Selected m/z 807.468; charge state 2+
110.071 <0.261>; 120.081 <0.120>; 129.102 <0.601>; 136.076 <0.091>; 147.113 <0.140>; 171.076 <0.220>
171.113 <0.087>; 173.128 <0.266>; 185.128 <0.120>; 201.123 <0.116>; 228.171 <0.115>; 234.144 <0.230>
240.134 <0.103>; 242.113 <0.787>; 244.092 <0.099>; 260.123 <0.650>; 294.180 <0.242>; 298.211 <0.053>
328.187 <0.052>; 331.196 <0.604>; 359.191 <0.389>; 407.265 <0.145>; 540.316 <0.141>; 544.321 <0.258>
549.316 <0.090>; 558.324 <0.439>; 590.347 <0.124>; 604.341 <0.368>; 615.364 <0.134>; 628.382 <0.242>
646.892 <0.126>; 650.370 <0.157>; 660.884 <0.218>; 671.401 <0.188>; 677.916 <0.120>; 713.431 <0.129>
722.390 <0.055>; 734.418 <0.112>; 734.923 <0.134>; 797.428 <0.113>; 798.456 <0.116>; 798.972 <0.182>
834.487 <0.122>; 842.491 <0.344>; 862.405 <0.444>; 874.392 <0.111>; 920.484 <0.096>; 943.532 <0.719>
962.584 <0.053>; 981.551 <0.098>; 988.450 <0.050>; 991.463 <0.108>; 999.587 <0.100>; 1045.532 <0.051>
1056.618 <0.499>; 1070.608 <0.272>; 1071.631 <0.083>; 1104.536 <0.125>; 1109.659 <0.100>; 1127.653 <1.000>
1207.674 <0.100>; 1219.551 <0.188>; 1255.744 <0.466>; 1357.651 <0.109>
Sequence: STAVKALTGGIAHLFK - 0.99
Modifications: none
Molecular formula: C74H124N20O20
Calculated monoisotopic mass: 1612.9301 Da
Bond coverage: 12 of 15
Observed mass: 1612.921 Da
Residues the ladder does not order: S1-T2, G9-I11
Fragment assignments:
110.071 <0.261> <imm(H)>; 120.081 <0.120> <imm(F)>; 129.102 <0.601> <y(1)-H2O>; 136.076 <0.091> <unknown>; 147.113 <0.140> <y(1)>; 171.076 <0.220> <b(2)-H2O>
171.113 <0.087> <internal AV>; 173.128 <0.266> <unknown>; 185.128 <0.120> <internal AL>; 201.123 <0.116> <unknown>; 228.171 <0.115> <internal VK>; 234.144 <0.230> <unknown>
240.134 <0.103> <unknown>; 242.113 <0.787> <b(3)-H2O>; 244.092 <0.099> <unknown>; 260.123 <0.650> <b(3)>; 294.180 <0.242> <y(2)>; 298.211 <0.053> <unknown>
328.187 <0.052> <unknown>; 331.196 <0.604> <a(4)>; 359.191 <0.389> <b(4)>; 407.265 <0.145> <y(3)>; 540.316 <0.141> <b(6)-H2O>; 544.321 <0.258> <y(4)>
549.316 <0.090> <unknown>; 558.324 <0.439> <b(6)>; 590.347 <0.124> <unknown>; 604.341 <0.368> <b(13)^2+>; 615.364 <0.134> <y(5)>; 628.382 <0.242> <y(12)^2+>
646.892 <0.126> <unknown>; 650.370 <0.157> <unknown>; 660.884 <0.218> <b(14)^2+>; 671.401 <0.188> <b(7)>; 677.916 <0.120> <y(13)^2+>; 713.431 <0.129> <y(14)^2+>
722.390 <0.055> <unknown>; 734.418 <0.112> <b(15)^2+>; 734.923 <0.134> <b(15)^2+ isotope>; 797.428 <0.113> <unknown>; 798.456 <0.116> <parent-H2O^2+>; 798.972 <0.182> <unknown>
834.487 <0.122> <unknown>; 842.491 <0.344> <y(8)>; 862.405 <0.444> <unknown>; 874.392 <0.111> <unknown>; 920.484 <0.096> <unknown>; 943.532 <0.719> <y(9)>
962.584 <0.053> <unknown>; 981.551 <0.098> <unknown>; 988.450 <0.050> <unknown>; 991.463 <0.108> <unknown>; 999.587 <0.100> <b(11)>; 1045.532 <0.051> <unknown>
1056.618 <0.499> <y(10)>; 1070.608 <0.272> <b(12)>; 1071.631 <0.083> <unknown>; 1104.536 <0.125> <unknown>; 1109.659 <0.100> <unknown>; 1127.653 <1.000> <y(11)>
1207.674 <0.100> <b(13)>; 1219.551 <0.188> <unknown>; 1255.744 <0.466> <y(12)>; 1357.651 <0.109> <unknown>

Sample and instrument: Derived from Homo sapiens. Digestion protease: trypsin. Acquired with HCD fragmentation.